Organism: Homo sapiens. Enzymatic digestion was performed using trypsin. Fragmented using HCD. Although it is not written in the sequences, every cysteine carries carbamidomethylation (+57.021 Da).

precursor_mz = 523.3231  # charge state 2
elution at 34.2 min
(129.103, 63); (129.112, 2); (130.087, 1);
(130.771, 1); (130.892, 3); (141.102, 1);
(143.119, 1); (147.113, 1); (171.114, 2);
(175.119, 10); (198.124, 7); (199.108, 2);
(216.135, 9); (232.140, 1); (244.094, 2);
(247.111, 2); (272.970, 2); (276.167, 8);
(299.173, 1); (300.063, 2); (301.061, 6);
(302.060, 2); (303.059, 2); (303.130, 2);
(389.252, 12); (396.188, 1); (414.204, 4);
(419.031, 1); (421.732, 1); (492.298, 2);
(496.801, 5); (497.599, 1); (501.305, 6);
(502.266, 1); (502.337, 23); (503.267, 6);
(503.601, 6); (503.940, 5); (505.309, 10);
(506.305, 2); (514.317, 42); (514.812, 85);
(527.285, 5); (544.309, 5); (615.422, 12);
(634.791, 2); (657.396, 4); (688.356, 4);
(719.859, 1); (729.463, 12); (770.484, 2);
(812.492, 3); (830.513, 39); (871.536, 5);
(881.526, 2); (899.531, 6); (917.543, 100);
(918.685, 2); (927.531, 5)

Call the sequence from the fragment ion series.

The precursor m/z of 523.3231 at charge 2+ translates to a neutral mass of 1044.632 Da.

The y-ion series, read from the C-terminus, with a start of 19.018 (water plus a proton):
y1 175.119: +156.101 = R
y2 276.167: +101.048 = T
y3 389.252: +113.085 = L/I
y4 502.337: +113.085 = L/I
y5 615.422: +113.085 = L/I
y6 729.463: +114.041 = N
y7 830.513: +101.050 = T
y8 917.543: +87.030 = S
From the last y ion to the intact peptide (MH+): 128.10 = K

Starting from a proton (1.007), the b series reads from the N-terminus:
b2 216.135: +215.128 = a gap that fits K + S (order open)
b(n) 544.309: +328.174 = a stretch that the mass alone does not identify
b(n) 657.396: +113.087 = L/I
b(n) 770.484: +113.088 = L/I
b(n) 871.536: +101.052 = T
Remainder from the last b ion to MH+ minus water: 156.09 = R

Peptide matched to the spectrum: KSTNLLLTR, computed mass 1044.629 Da. Note that the steps do not separate L from I.

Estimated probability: 99%
Fragment assignments: 129.11 [imm. R]; 175.12 [y1]; 198.12 [b2-H2O]; 199.11 [b2-NH3]; 216.14 [b2]; 276.17 [y2]; 299.17 [b3-H2O]; 303.13 [internal-STN]; 389.25 [y3]; 414.20 [b4-NH3]; 502.34 [y4]; 514.32 [parent-H2O^2+]; 514.81 [parent-NH3^2+]; 527.29 [b5-NH3]; 544.31 [b5]; 615.42 [y5]; 657.40 [b6]; 729.46 [y6]; 770.48 [b7]; 812.49 [y7-H2O]; 830.51 [y7]; 871.54 [b8]; 899.53 [y8-H2O]; 917.54 [y8]